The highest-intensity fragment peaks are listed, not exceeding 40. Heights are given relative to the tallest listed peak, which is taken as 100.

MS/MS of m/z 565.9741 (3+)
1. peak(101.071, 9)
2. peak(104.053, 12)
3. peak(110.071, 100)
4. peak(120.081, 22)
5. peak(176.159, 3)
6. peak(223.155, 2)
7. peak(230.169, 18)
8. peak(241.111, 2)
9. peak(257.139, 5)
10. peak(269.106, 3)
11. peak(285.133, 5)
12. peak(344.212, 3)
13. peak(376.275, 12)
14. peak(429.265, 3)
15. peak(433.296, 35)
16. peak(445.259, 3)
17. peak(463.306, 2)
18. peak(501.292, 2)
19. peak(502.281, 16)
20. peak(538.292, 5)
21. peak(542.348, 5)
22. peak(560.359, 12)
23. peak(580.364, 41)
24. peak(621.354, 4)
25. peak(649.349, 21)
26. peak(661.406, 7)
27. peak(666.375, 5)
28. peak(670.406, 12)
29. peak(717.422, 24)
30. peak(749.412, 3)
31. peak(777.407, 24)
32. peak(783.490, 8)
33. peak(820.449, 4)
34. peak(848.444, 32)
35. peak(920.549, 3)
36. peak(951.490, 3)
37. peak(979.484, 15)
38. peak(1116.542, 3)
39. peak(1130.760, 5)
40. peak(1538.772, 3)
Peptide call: (+229.16)-NTGFQAMHFGK(+229.16) (confidence 99%)
Chemical formula: C71[13C]8H120N18[15N]2O19S; Calculated monoisotopic mass: 1694.8968 Da; Intensity explained: 84%; Backbone bonds with an ion: 10 of 10; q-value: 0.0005; Protein: deoxyhypusine synthase (NEMVEDRAFT_v1g172583, A7SNR4); Protein positions: 50-60; Organism: Nematostella vectensis; Neutral mass: 1694.900 Da; Residues whose order the peaks leave open: none
Fragment assignments: 376.275 is y1 | 433.296 is y2 | 580.364 is y3 | 717.422 is y4 | 344.212 is b1 | 445.259 is b2 | 502.281 is b3 | 649.349 is b4 | 777.407 is b5 | 848.444 is b6 | 979.484 is b7 | 1116.542 is b8 | 621.354 is a4 | 749.412 is a5 | 820.449 is a6 | 951.490 is a7 | 241.111 is internal MH-CO | 257.139 is internal HF-CO | 269.106 is internal MH | 285.133 is internal HF | 101.071 is Q immonium | 104.053 is M immonium | 110.071 is H immonium | 120.081 is F immonium | 230.169 is cleaved tag

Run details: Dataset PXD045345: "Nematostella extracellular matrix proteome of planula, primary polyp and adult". Sample source (organism): Nematostella vectensis. Sample details: material: decellularized mesoglea (extracellular matrix). Enzymatic digestion was performed using trypsin. The mass spectrometer was Q Exactive.